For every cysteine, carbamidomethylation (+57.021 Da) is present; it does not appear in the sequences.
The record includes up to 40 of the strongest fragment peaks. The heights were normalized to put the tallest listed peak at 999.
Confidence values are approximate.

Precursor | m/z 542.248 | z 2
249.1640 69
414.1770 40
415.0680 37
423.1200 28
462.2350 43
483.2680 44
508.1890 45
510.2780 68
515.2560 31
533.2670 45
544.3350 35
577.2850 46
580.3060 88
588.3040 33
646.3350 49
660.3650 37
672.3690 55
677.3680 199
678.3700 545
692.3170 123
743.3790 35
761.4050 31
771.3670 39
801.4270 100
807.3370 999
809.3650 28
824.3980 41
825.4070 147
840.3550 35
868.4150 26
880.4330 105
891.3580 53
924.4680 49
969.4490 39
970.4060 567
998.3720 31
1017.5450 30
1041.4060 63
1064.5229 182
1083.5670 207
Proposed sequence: LYDDDVESK (almost certain)
Mods: none
Molecular formula: C46H70N10O20
Monoisotopic mass: 1082.4768 Da
Bond coverage: 4 of 8
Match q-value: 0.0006
Neutral mass: 1082.481 Da
Order taken from the database: D5-K9
Matched peaks: a2 = 249.1640, y5 = 577.2850, y6 = 692.3170, y7 = 807.3370, y8 = 970.4060

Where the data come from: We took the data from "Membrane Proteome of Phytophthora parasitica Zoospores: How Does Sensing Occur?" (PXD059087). Origin (species): Phytophthora nicotianae. Conditions of this sample: material: zoospore flagella membrane fraction; time: zoospore stage; medium: V8 liquid medium, then 2% water agar for 7 days, zoospores released in water; extract: membrane-enriched (Mem-PER), SDS-PAGE gel band in-gel tryptic digest. Digested with trypsin. Tandem mass spectra were obtained on timsTOF Pro.